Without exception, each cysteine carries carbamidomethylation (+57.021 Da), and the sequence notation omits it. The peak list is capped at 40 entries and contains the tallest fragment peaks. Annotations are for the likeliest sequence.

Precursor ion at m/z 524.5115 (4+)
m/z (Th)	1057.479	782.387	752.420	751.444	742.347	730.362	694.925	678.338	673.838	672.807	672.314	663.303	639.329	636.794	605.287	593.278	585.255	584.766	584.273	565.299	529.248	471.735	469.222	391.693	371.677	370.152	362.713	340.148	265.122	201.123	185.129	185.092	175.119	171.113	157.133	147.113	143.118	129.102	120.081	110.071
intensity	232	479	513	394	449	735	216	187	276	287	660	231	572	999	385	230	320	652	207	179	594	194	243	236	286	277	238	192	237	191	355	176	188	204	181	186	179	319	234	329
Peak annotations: y1 (175.12), y5 (605.29), y6 (742.35), y6(2+) (371.68), y8(2+) (471.74), y9 (1057.48), y9(2+) (529.25), y10(2+) (593.28), y11(2+) (636.79), y12(2+) (672.31), b3 (370.15), b4 (469.22), b6 (639.33), b7 (752.42), y10-18(2+) (584.27), y10-17(2+) (584.77), y12-18(2+) (663.30), int(LG-28) (143.12), int(LA-28) (157.13), int(LG) (171.11), int(LA) (185.13), int(SL) (201.12), imm. H (110.07)
Best hit: TMHVLGLASQDSLHEDSVR
Chance of being right: 0.99
Other contenders: none in contention
Mods: none
Mass error: +0.2 ppm
Bond coverage: 11 of 18
Order not shown by the fragments: T1-H3, L5-G6, S12-L13, E15-V18

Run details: Sample details: run type: standard. Spectra were acquired by HCD fragmentation. Source: synthetic peptides.